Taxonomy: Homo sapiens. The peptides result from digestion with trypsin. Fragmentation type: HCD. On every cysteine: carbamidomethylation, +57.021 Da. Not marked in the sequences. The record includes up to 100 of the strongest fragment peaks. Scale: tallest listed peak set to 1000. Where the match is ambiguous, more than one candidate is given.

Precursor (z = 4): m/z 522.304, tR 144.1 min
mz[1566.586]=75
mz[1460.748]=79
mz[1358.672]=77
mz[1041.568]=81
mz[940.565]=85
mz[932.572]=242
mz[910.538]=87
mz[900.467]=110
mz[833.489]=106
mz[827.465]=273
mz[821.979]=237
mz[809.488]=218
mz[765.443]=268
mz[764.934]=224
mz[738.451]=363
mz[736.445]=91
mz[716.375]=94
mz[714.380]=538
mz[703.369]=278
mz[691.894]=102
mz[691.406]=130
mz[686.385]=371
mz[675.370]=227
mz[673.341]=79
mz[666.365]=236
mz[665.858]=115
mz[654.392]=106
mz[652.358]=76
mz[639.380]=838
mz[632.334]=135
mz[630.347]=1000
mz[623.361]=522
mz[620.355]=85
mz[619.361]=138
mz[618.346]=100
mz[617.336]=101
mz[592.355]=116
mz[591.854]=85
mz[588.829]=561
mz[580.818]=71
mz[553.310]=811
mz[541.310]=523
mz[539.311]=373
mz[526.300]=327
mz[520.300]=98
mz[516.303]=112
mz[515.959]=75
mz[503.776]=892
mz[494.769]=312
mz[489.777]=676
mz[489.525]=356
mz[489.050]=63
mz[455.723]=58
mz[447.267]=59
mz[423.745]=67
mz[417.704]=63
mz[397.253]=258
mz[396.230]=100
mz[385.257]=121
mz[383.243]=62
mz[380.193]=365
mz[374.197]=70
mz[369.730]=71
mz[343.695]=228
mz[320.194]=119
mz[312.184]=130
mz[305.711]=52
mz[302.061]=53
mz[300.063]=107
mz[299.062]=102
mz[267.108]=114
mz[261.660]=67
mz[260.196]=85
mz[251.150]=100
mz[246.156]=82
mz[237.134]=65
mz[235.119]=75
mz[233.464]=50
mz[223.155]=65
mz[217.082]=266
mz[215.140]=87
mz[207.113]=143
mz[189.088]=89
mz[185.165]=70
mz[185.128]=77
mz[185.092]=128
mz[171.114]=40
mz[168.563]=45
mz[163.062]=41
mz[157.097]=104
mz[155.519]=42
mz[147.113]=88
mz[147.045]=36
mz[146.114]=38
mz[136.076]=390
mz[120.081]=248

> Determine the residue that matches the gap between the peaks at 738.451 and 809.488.
The difference is 71.037, which corresponds to alanine (A), residue mass 71.037.

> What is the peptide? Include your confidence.
[Carbamyl]-RLIDLHTNVATAVLEHIK
How sure: 0.90
Not ruled out: none in contention

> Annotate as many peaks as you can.
ion	m/z
y1	147.113
y2	260.196
y3	397.253
y4	526.300
y5	639.380
y5++	320.194
y6	738.451
y6++	369.730
y7	809.488
y8	910.538
y14+++	515.959
b4	541.310
b5	654.392
b6++	396.230
b8++	503.776
b9++	553.310
b10++	588.829
y14-NH3++	764.934
b8-H2O++	494.769
b11-H2O++	630.347
b12-H2O++	665.858
b12-NH3++	666.365
int VA	171.114
int LH-CO	223.155
int LH	251.150
int EH	267.108
int LEH	380.193